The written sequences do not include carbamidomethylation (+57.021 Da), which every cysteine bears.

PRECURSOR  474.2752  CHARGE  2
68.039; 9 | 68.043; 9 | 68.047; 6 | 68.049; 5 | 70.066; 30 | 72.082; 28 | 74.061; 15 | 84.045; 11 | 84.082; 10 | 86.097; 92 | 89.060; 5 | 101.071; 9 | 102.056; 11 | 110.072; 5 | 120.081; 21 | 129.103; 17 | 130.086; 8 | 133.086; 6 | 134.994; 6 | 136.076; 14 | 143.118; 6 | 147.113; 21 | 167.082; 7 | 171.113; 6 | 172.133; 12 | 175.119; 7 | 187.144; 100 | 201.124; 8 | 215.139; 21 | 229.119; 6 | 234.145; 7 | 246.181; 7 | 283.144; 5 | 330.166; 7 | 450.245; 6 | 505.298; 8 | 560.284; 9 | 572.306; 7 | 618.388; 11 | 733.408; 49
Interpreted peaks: y1 (147.11), y2 (246.18), y5 (505.30), y6 (618.39), y7 (733.41), b2 (215.14), b3 (330.17), y1-H2O (129.10), y1-NH3 (130.09), y4-NH3 2+ (201.12), a1 (74.06), a2 (187.14), int. AV-CO (143.12), int. AV (171.11), int. LD (229.12), V immonium (72.08), K-NH3 immonium (84.08), L/I immonium (86.10)
Suggested sequence: TLDLSTAVK (prob. 0.99)
Modified residues: none
Elemental formula: C41H74N10O15
Calculated mass: 946.5335 Da
Precursor error: +2.5 ppm
Share of listed intensity explained: 67%
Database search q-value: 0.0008
Organism: Pristionchus pacificus
Precursor neutral mass: 946.536 Da

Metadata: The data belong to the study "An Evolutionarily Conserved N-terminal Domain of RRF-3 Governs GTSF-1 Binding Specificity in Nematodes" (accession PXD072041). Species in the dataset: Caenorhabditis briggsae and Pristionchus pacificus. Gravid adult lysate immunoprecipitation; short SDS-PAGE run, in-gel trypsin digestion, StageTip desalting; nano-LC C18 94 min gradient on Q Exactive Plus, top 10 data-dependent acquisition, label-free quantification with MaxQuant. Sample details: material: whole animals (gravid adults); genotype: wild type; treatment: IgG control (rabbit IgG); time: adult; extract: immunoprecipitation. The proteins underwent trypsin digestion. The peptide ions were fragmented by HCD; the mass spectrometer was Q Exactive Plus.